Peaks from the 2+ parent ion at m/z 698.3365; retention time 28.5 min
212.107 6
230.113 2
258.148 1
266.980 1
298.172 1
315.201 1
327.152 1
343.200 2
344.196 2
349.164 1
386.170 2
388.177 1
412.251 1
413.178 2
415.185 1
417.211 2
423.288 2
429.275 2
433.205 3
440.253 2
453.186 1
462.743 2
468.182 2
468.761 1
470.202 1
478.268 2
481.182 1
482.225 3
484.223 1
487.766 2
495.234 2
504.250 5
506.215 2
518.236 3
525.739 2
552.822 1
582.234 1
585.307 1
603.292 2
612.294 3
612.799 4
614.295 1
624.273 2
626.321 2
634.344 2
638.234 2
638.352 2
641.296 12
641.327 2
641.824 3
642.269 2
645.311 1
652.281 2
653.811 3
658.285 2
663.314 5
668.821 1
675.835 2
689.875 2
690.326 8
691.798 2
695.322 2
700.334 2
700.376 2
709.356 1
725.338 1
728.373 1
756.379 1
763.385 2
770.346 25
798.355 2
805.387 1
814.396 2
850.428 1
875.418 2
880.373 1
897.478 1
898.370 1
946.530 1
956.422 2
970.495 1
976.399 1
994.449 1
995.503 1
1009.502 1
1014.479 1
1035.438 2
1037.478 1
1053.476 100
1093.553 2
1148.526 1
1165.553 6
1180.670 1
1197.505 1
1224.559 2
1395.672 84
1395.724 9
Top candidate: ATGLPWEHEAER
Confidence in the match: almost certain
Modifications: none; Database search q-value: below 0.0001; From protein: Glutamate racemase (murI, A0A0H3CCL4); Position in protein: 109-120; Species: Caulobacter vibrioides
Explained peaks: {"1053.476": "y8", "1395.672": "prec", "770.346": "y6", "641.296": "y5", "212.107": "b3-H2O", "504.250": "y4", "612.799": "y10(2+) iso1", "612.294": "y10(2+)", "653.811": "y11-H2O(2+)", "518.236": "y8-H2O(2+)", "956.422": "y7", "440.253": "b5", "624.273": "y5-NH3", "230.113": "b3", "343.200": "b4", "626.321": "b6", "603.292": "y10-H2O(2+)", "315.201": "a4", "453.186": "internal WEH", "470.202": "y7-NH3(2+)", "582.234": "internal WEHE", "1148.526": "y9-H2O"}

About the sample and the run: The sample analysed here came from Caulobacter vibrioides NA1000. Recorded for this sample: strain: NA1000; material: whole cells. Digestion was done with trypsin. The mass spectrometer was timsTOF Pro.